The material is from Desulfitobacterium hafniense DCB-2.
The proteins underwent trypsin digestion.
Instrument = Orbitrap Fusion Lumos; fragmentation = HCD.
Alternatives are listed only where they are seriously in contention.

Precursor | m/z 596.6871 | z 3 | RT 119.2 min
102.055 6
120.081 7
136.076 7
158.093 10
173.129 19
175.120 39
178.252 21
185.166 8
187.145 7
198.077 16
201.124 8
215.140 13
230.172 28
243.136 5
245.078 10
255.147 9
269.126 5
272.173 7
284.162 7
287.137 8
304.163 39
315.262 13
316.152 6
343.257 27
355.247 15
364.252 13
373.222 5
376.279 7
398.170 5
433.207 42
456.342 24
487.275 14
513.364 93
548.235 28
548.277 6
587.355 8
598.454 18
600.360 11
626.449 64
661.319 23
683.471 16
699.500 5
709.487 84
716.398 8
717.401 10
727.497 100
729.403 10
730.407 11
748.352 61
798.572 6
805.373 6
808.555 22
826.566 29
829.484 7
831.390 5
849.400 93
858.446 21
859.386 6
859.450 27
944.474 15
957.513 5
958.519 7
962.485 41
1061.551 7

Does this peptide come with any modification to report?
Yes, namely a TMT 6/10/11-plex tag on the N-terminus.

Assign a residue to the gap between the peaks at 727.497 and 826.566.
Subtraction gives 99.069, which matches the residue mass of valine (V) (99.068).

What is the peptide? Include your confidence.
{"[TMT6plex]-IIGITVLTSLDEER": "99%"}

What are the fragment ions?
- 102.055: immonium E
- 158.093: y1-NH3
- 173.129: TV-CO internal
- 175.120: y1
- 187.145: IT-CO internal
- 201.124: TV internal
- 215.140: IT internal
- 230.172: whole tag
- 245.078: DE internal
- 287.137: y2-NH3
- 304.163: y2
- 315.262: a1
- 316.152: SLD internal
- 343.257: b1
- 433.207: y3
- 456.342: b2
- 513.364: b3
- 548.235: y4
- 598.454: a4
- 626.449: b4
- 661.319: y5
- 699.500: a5
- 709.487: b5-H2O
- 727.497: b5
- 748.352: y6
- 798.572: a6
- 808.555: b6-H2O
- 826.566: b6
- 831.390: y7-H2O
- 849.400: y7
- 944.474: y8-H2O
- 962.485: y8
- 1061.551: y9

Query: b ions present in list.
b1, b2, b3, b4, b5 and b6.

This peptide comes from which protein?
Orotidine 5'-phosphate decarboxylase (pyrF, B8FT07), residues 126 to 139.